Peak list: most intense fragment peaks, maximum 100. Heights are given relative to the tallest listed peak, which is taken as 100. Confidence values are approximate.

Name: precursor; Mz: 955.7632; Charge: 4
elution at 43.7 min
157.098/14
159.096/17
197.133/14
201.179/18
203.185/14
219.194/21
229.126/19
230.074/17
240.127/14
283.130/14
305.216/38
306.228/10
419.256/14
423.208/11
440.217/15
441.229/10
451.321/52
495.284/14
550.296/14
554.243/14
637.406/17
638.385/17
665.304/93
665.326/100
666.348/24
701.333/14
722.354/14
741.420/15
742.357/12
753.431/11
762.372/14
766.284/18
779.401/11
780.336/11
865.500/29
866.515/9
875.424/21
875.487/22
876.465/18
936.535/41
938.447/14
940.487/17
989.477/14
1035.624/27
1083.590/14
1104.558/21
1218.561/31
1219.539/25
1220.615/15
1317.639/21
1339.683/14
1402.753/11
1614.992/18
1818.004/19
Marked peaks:
* 665.326 = b3
* 451.321 = y1
* 936.535 = y5
* 1218.561 = b8
* 865.500 = y4
* 1035.624 = y6
* 1317.639 = b9
* 1614.992 = y8
* 637.406 = y2
* 440.217 = internal DPLN
* 550.296 = b2
* 419.256 = b1
* 762.372 = b4
Putative IDs:
* [iTRAQ8plex]-NMDPLNDNVTSLLNASSDK[iTRAQ8plex]FVADLWK[iTRAQ8plex]: 90%
Elemental formula: C148[13C]21H271N42[15N]3O52S; Monoisotopic mass: 3819.0281 Da; Mass error: -1.2 ppm; Bond coverage: 12 of 25; Protein match: Myosin heavy chain 11 (MYH11, A0ABI7XLU1); Precursor neutral mass: 3819.024 Da; Order taken from the database: L5-N8, T10-D18, K19-F20, D23-L24

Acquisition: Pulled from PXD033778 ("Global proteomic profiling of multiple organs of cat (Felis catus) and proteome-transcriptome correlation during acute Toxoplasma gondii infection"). The sample was taken from Felis catus. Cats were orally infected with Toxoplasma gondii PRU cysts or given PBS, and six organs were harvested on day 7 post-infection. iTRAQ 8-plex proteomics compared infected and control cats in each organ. Experimental condition: time: 7 days post-infection. Enzyme used for proteolysis: trypsin. Measured on TripleTOF 5600.